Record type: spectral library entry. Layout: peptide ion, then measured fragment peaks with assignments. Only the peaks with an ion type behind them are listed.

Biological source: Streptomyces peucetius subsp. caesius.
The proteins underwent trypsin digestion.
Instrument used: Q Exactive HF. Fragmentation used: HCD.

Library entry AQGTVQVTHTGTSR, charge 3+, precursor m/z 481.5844
110.072(67) = Imm-H
175.119(100) = y1
183.077(59) = b2-17
200.103(42) = b2
228.134(48) = int(VQ)
320.662(28) = y6-18(2+)
521.269(45) = y5
658.327(33) = y6
759.372(83) = y7
858.445(78) = y8
986.502(51) = y9
Est. probability: 99%

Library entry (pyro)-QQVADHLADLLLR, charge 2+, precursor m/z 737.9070
110.072(91) = Imm-H
157.134(19) = int(LA-28)
158.093(14) = y1-17
175.119(75) = y1
185.129(28) = int(LA)
201.123(10) = int(DL-28)
223.156(12) = int(HL-28)
229.119(9) = int(DL)
240.098(51) = b2
251.151(14) = int(HL)
253.094(11) = int(DH)
271.177(11) = y2-17
286.140(15) = int(VAD)
288.204(13) = y2
300.156(12) = int(LAD)
311.174(28) = a3
324.130(10) = int(ADH)
339.167(50) = b3
401.290(13) = y3
410.202(11) = b4
437.216(9) = int(ADHL)
475.797(35) = y8(2+)
514.371(76) = y4
568.823(9) = y10(2+)
629.395(24) = y5
634.291(28) = a6
662.290(49) = b6
700.436(100) = y6
775.377(21) = b7
813.521(79) = y7
950.579(46) = y8
961.439(25) = b9
1065.608(34) = y9
1074.515(10) = b10
1136.644(26) = y10
Est. probability: 99%

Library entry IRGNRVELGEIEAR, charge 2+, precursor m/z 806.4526
157.110(4) = y1-18
158.093(2) = y1-17
175.119(20) = y1
229.132(2) = y2-17
246.156(45) = y2
253.166(5) = b2-17
270.193(3) = b2
441.260(3) = b4
488.279(12) = y4
597.367(2) = b5
671.865(5) = y12(2+)
675.359(2) = b12-17(2+)
683.883(3) = b12(2+)
719.398(4) = b13(2+)
749.908(2) = y13(2+)
787.430(6) = y7
797.449(24) = precursor-18(2+)
797.939(100) = precursor-17(2+)
825.481(3) = b7
916.481(2) = y8
995.576(2) = b9
1015.552(5) = y9
1107.608(4) = b10-17
1124.620(2) = b10
1171.623(2) = y10
1237.710(2) = b11
1325.707(4) = y12-17
1342.699(2) = y12
1349.729(6) = b12-17
1366.749(11) = b12
1437.799(3) = b13
Est. probability: 99%

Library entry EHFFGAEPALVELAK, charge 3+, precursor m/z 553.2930
120.081(75) = Imm-F
129.103(50) = y1-18
130.087(25) = y1-17
141.103(59) = int(PA-28)
147.113(33) = y1
157.134(18) = int(AL-28)
169.098(78) = int(PA)
185.129(17) = int(AL)
185.166(28) = int(LV-28)
200.140(20) = y2-18
201.087(12) = int(AE)
201.124(13) = y2-17
213.161(21) = int(LV)
218.151(53) = y2
229.118(30) = int(VE)
249.099(76) = b2-18
267.109(100) = b2
282.181(47) = int(PAL)
284.197(11) = int(ALV)
285.135(14) = int(HF)
331.235(44) = y3
342.204(53) = int(LVE)
352.166(12) = int(FFG)
381.250(25) = int(PALV)
396.165(43) = b3-18
413.240(19) = int(ALVE)
414.178(91) = b3
420.763(65) = y8(2+)
442.270(16) = y4-18
460.278(49) = y4
510.293(35) = int(PALVE)
559.347(74) = y5
561.247(13) = b4
600.258(19) = b5-18
618.269(41) = b5
623.377(20) = int(PALVEL)
661.312(24) = a6
671.290(20) = b6-18
672.431(92) = y6
689.306(67) = b6
743.467(77) = y7
800.341(13) = b7-18
818.347(59) = b7
840.520(83) = y8
Est. probability: 99%

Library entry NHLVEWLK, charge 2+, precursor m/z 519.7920
72.082(12) = Imm-V
84.081(23) = Imm-K-17
86.097(100) = Imm-L/I
110.072(25) = Imm-H
129.102(22) = y1-18
130.086(36) = y1-17
147.113(42) = y1
159.092(20) = Imm-W
185.165(30) = int(LV-28)
213.160(22) = int(LV)
224.114(6) = a2
235.083(43) = b2-17
251.150(5) = int(HL)
252.109(52) = b2
260.198(19) = y2
342.203(9) = int(LVE)
348.167(7) = b3-17
365.195(21) = b3
415.197(6) = int(VEW)
446.276(11) = y3
462.771(14) = y7(2+)
464.262(9) = b4
511.282(6) = precursor-17(2+)
528.283(7) = int(LVEW)
557.304(5) = y4-18
575.315(7) = y4
576.275(6) = b5-17
593.308(13) = b5
674.391(17) = y5
779.385(7) = b6
787.470(13) = y6
Est. probability: 99%